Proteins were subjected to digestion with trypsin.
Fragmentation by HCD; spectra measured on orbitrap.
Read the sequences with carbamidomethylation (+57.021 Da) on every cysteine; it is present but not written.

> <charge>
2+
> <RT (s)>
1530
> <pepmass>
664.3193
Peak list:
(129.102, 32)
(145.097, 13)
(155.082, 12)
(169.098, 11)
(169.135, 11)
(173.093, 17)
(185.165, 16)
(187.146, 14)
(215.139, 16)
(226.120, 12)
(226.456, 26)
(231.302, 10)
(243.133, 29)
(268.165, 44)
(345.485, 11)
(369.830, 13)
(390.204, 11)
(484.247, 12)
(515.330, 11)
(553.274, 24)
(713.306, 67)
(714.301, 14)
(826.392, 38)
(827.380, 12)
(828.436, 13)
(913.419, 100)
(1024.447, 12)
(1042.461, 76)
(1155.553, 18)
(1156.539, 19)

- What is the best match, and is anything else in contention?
  ATLESICYQSR (high, 99%)

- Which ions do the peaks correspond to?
  y7 (913.419) | y8 (1042.461) | y5 (713.306) | b3-H2O (268.165) | y6 (826.392) | LE internal (243.133) | y4 (553.274) | y9 (1155.553) | b2 (173.093) | TL internal (215.139) | TL-CO internal (187.146) | a2 (145.097) | b5-H2O (484.247) | b2-H2O (155.082) | y8-H2O (1024.447) | y3 (390.204)

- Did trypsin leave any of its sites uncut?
  The peptide contains none.

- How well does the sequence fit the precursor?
  Against the calculated m/z of 664.3192, the error is +0.2 ppm.